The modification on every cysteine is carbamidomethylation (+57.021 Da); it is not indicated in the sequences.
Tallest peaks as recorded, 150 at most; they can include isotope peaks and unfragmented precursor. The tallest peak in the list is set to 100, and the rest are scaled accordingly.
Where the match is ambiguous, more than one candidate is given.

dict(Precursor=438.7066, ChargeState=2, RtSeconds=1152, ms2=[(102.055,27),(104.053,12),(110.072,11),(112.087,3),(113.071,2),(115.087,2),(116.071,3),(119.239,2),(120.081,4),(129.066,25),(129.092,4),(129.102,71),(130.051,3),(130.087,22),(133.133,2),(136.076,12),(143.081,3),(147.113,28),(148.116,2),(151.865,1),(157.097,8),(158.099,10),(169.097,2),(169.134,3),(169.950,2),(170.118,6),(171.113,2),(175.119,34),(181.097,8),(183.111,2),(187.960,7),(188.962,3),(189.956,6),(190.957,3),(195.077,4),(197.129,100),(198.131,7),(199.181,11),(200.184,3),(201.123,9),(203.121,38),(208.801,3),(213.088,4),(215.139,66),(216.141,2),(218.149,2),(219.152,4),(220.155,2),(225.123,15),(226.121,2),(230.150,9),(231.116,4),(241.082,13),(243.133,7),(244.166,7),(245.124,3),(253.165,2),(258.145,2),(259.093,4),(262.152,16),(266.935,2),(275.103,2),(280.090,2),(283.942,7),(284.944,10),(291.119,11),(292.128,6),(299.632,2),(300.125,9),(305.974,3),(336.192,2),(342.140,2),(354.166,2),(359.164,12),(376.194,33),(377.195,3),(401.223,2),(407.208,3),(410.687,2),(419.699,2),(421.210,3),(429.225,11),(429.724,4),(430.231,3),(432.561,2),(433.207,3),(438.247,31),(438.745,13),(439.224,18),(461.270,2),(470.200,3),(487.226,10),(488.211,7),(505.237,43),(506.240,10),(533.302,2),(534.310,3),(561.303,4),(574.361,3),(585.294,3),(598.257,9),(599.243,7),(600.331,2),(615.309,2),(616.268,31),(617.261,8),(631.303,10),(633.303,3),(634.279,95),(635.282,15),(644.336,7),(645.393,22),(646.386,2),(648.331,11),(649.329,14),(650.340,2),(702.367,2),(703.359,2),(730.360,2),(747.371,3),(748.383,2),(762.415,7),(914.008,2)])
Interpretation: EIEENSR (confidence 99%)
Elemental formula: C34H57N11O16
Intensity explained: 36%
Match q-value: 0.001
Species: Homo sapiens
Precursor neutral mass: 875.399 Da
Order not shown by the fragments: none
Ions assigned: a1 at 102.055; imm. R-NH3 at 112.087; y1 at 175.119; a2 at 215.139; a2 13C at 216.141; b2-H2O at 225.123; b2 at 243.133; y2-NH3 at 245.124; y2 at 262.152; b3-H2O at 354.166; y3-NH3 at 359.164; y3 at 376.194; y3 13C at 377.195; y4-H2O at 487.226; y4-NH3 at 488.211; y4 at 505.237; y4 13C at 506.240; y5-H2O at 616.268; y5 at 634.279; y5 13C at 635.282; y6 at 747.371

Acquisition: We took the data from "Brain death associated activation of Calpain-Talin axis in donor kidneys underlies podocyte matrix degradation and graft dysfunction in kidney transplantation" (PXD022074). organism=Homo sapiens. Biopsies homogenised in RIPA with inhibitors; pools of five per outcome separated by SDS-PAGE, lanes cut into horizontal slices, in-gel reduction, alkylation and trypsin digestion; nano-UHPLC-MS/MS on Q Exactive HF, label-free. Recorded for this sample: run type: fraction series; material: kidney cortex biopsy, pooled; fraction: gel slice 08. Cleavage enzyme: trypsin. The data come from Q Exactive HF.